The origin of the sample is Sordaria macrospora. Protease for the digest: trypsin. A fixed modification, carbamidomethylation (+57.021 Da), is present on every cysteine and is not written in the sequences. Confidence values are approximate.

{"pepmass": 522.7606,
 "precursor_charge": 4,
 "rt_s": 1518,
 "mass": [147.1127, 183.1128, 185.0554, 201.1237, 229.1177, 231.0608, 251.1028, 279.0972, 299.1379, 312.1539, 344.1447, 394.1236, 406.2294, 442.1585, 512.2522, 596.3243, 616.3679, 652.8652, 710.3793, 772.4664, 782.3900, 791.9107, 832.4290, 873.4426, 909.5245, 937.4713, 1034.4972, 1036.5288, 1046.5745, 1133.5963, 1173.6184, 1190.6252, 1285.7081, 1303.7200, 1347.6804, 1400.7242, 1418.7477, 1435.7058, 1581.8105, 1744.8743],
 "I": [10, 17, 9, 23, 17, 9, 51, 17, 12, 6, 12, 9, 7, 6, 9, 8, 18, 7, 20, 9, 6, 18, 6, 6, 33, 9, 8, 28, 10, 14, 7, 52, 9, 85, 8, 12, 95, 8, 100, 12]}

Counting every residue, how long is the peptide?
18 residues.

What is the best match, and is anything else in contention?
{"LDDYYDLGSHHRPISTAK": 0.99}

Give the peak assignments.
1581.8105 [y14] | 1418.7477 [y13] | 1303.7200 [y12] | 251.1028 [int. DY-28] | 909.5245 [y8] | 201.1237 [a2] | 616.3679 [y6] | 229.1177 [b2] | 279.0972 [int. DY] | 1744.8743 [y15] | 344.1447 [b3] | 1046.5745 [y9] | 147.1127 [y1] | 772.4664 [y7] | 231.0608 [int. DD] | 1285.7081 [y12-18] | 394.1236 [int. DDY] | 1173.6184 [y11-17] | 406.2294 [y4] | 442.1585 [int. DYY]
Looks chimeric with: KQNPKPEDVPVDTQAM(+15.99)FK/4 at m/z 522.76, with 512.2522 [y4] | 937.4713 [b8] | 1133.5963 [b10] | 1347.6804 [b12]